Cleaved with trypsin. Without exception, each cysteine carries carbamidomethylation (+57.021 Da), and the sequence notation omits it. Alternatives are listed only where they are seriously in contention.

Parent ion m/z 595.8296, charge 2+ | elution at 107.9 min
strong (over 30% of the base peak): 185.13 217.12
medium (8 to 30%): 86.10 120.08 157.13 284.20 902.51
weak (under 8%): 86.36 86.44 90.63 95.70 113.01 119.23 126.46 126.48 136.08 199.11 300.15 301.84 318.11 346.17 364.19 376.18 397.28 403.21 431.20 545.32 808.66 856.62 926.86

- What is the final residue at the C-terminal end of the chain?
  Threonine, symbol T.

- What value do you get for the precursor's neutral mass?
  Evaluating 2 × (m/z − 1.00728) gives 1189.645 Da.

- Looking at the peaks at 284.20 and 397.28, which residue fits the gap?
  The interval measures 113.08 and matches leucine or isoleucine (L/I), residue mass 113.08.

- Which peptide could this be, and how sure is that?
  ALVLMADIFPT
Assignment confidence: very strong, 99%

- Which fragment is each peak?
  Imm-L/I 86.10, Imm-F 120.08, a2 157.13, b2 185.13, y2-H2O 199.11, y2 217.12, b3 284.20, int ADI 300.15, int MAD 318.11, y3-H2O 346.17, y3 364.19, int DIF 376.18, b4 397.28, int LMAD 431.20

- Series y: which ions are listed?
  y2 and y3.

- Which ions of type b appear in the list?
  b2, b3 and b4.

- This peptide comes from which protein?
  S-(Hydroxymethyl)glutathione dehydrogenase (SMACR_00118, A0A8S8ZQR7), residues 159 to 169.